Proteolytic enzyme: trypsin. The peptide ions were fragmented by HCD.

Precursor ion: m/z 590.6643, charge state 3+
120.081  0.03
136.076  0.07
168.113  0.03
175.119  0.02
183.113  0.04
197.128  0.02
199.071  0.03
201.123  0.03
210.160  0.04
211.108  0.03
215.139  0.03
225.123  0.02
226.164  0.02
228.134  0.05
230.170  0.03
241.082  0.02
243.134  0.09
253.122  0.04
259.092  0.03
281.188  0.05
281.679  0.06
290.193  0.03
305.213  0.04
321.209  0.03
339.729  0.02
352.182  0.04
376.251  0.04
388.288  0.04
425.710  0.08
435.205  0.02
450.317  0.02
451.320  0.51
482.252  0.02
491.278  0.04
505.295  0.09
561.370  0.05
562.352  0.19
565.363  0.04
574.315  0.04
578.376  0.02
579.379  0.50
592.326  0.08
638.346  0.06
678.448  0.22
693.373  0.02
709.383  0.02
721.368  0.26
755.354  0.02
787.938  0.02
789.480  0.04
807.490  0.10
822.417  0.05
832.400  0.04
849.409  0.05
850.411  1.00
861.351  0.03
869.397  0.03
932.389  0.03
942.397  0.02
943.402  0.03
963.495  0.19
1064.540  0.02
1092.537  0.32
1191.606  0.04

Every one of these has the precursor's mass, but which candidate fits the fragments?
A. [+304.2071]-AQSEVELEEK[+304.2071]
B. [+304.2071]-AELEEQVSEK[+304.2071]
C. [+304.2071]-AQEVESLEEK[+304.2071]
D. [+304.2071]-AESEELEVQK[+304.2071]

Choose D, [+304.2071]-AESEELEVQK[+304.2071]. b and y ions with a match: 3 for A, 4 for B, 3 for C and 15 for D.

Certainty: high, 99%
Peaks accounted for:
| m/z | ion |
|---|---|
| 215.139 | internal-EL-CO |
| 225.123 | internal-EL-H2O |
| 226.164 | y1 2+ |
| 228.134 | internal-VQ |
| 241.082 | internal-EE-H2O |
| 243.134 | internal-EL |
| 259.092 | internal-EE |
| 281.679 | y2-NH3 2+ |
| 290.193 | y2 2+ |
| 305.213 | tag ion |
| 339.729 | y3 2+ |
| 376.251 | b1 |
| 451.320 | y1 |
| 505.295 | b2 |
| 561.370 | y2-H2O |
| 562.352 | y2-NH3 |
| 574.315 | b3-H2O |
| 579.379 | y2 |
| 592.326 | b3 |
| 678.448 | y3 |
| 693.373 | a4 |
| 721.368 | b4 |
| 789.480 | y4-H2O |
| 807.490 | y4 |
| 822.417 | a5 |
| 832.400 | b5-H2O |
| 850.411 | b5 |
| 963.495 | b6 |
| 1064.540 | a7 |
| 1092.537 | b7 |
| 1191.606 | b8 |